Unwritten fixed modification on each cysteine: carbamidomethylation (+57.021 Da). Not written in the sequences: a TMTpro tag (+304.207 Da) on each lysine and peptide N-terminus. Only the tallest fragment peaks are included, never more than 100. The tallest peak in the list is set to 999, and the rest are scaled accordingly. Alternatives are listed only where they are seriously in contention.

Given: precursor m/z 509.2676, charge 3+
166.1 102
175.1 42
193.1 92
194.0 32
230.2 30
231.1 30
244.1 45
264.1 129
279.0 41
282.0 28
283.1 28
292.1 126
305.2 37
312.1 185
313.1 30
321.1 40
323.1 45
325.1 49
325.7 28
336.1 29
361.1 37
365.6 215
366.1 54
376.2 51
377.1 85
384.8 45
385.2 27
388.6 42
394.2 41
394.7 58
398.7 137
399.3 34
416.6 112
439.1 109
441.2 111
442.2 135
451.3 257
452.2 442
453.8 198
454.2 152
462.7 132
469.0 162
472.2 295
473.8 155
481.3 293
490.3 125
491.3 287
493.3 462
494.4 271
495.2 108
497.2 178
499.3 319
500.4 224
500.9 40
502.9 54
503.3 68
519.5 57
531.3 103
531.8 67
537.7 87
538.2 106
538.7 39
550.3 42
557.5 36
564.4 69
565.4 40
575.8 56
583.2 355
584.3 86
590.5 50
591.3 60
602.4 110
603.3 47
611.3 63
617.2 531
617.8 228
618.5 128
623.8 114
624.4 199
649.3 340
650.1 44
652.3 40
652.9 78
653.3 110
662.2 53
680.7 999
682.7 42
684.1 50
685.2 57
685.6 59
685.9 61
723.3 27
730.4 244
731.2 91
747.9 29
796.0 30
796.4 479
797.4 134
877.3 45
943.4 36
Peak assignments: 175.1 = y1 +R | 312.1 = y2 +H | 441.2 = y3 +E | 583.2 = y5 +AA | 292.1 = y5^2 | 730.4 = y6 +F | 365.6 = y6^2 | 877.3 = y7 +F | 439.1 = y7^2 | 649.3 = b3 +TGW | 796.4 = b4 +F | 943.4 = b5 +F | 472.2 = b5^2 | 584.3 = y5 M+1 | 731.2 = y6 M+1 | 797.4 = b4 M+1
Hits:
1) TGWFFAAEHR	99%
Mods: only the fixed ones
Formula: C66[13C]7H101N17[15N]2O17
Calculated monoisotopic mass: 1524.7798 Da
Precursor error: +0.7 ppm
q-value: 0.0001

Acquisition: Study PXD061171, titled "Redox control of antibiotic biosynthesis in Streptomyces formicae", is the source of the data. The material is from Streptomyces formicae. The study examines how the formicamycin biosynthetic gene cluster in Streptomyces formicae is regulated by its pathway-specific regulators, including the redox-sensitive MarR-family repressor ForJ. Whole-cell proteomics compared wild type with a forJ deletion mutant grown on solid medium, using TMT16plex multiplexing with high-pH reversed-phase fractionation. Sample conditions: material: whole-cell biomass; medium: SFM agar; time: 5 days growth. Enzymatic digestion was performed using trypsin. Instrument = Orbitrap Eclipse; fragmentation = CID. Fragment tolerance: 0.5 m/z.